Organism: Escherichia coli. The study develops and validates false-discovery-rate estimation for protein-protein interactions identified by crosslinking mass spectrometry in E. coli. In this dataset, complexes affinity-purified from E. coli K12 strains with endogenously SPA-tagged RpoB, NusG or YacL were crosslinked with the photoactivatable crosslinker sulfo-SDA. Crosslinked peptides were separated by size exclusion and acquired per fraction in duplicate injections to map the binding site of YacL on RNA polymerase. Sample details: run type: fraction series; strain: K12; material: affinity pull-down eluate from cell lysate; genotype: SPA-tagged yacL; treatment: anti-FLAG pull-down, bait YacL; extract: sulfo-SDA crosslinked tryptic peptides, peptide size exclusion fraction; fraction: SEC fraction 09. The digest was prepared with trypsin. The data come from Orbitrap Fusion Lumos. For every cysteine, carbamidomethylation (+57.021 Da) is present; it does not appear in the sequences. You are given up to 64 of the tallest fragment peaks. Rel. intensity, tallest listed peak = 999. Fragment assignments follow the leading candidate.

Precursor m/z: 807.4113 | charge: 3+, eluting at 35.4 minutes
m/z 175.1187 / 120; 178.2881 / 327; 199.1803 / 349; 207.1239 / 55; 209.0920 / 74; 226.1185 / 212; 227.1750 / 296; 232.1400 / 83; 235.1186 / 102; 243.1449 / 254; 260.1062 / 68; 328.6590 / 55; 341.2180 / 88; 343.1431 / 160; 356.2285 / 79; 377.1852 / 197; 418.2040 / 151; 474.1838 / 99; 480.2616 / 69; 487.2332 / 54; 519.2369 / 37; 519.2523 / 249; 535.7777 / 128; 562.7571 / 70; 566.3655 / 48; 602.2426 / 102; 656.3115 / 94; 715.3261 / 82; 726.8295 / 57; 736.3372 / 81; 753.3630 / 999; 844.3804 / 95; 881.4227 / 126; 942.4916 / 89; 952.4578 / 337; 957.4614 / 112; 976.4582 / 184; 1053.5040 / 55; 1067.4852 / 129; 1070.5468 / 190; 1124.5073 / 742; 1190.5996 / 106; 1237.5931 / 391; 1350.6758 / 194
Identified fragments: 175.1187: y1; 418.2040: y4; 519.2523: y5; 656.3115: y6; 328.6590: y6++; 753.3630: y7; 377.1852: y7++; 881.4227: y8; 952.4578: y9; 1067.4852: y10; 1124.5073: y11; 562.7571: y11++; 1237.5931: y12; 1350.6758: y13; 976.4582: y18++; 227.1750: b2; 341.2180: b3; 566.3655: b5; 942.4916: b8; 1070.5468: b9; 535.7777: b9++; 736.3372: y7-NH3; 199.1803: a2; 207.1239: internal PH-CO; 226.1185: internal QP; 235.1186: internal PH; 243.1449: internal NK; 260.1062: internal MQ; 343.1431: internal PMN; 356.2285: internal LNK; 474.1838: internal PMNM; 487.2332: internal NMQL; 602.2426: internal PMNMQ; 715.3261: internal PMNMQL
Match: ILNKPMNMQLLGDAQPHTGGER
Estimated probability: 99%
Formula: C102H170N32O32S2
Backbone bonds with an ion: 16 of 21
Organism: Escherichia coli
Neutral mass: 2419.212 Da
Order taken from the database: M6-M8, G19-E21